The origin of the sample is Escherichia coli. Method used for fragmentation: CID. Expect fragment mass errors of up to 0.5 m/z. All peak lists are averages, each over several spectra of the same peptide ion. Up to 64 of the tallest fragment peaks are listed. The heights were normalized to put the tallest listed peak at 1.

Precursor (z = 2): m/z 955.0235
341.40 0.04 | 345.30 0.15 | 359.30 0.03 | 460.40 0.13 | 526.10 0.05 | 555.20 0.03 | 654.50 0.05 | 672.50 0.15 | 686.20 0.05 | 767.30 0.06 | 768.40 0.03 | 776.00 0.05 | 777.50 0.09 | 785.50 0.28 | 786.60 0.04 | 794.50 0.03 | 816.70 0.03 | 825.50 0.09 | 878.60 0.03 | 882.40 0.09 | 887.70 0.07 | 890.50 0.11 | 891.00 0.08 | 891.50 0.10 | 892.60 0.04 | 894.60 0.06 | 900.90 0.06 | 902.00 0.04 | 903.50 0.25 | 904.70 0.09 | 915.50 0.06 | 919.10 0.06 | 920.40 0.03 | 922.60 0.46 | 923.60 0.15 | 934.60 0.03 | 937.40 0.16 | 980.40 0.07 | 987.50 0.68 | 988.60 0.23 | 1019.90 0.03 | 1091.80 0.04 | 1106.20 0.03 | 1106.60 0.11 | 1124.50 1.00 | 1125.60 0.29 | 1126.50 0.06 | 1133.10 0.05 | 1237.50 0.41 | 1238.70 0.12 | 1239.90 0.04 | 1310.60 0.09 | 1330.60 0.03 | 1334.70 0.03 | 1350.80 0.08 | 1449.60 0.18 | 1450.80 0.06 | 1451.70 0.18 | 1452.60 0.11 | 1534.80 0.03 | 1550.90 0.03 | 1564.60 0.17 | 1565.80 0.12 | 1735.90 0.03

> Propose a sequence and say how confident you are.
KMVVTLIHPIAMDDGLR (prob. 0.99)

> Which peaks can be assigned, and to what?
b3-H2O = 341.40, y3 = 345.30, b3 = 359.30, y4 = 460.40, b6-H2O = 654.50, b6 = 672.50, y14(2+) = 776.00, y7 = 777.50, b7 = 785.50, b7+i = 786.60, y15(2+) = 825.50, y8 = 890.50, y16(2+) = 891.00, a8 = 894.60, b8 = 922.60, b8+i = 923.60, y9 = 987.50, y9+i = 988.60, y10-H2O = 1106.60, y10 = 1124.50, y10+i = 1125.60, y11 = 1237.50, y11+i = 1238.70, b12 = 1334.70, y12 = 1350.80, b13 = 1449.60, y13 = 1451.70, y13+i = 1452.60, y14 = 1550.90, b14 = 1564.60

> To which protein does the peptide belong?
Elongation factor Tu 2 (tufB, P0CE48), residues 358 to 374 (shared; other genes: 1).

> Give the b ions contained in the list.
b3, b6, b7, b8, b12, b13 and b14.

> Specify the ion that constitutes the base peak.
m/z 1124.50 is labelled y10, which refers to the last 10 residues (HPIAMDDGLR), charge 1+.

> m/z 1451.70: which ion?
The identity of the m/z 1451.70 peak is y13: the last 13 residues (TLIHPIAMDDGLR), charge 1+.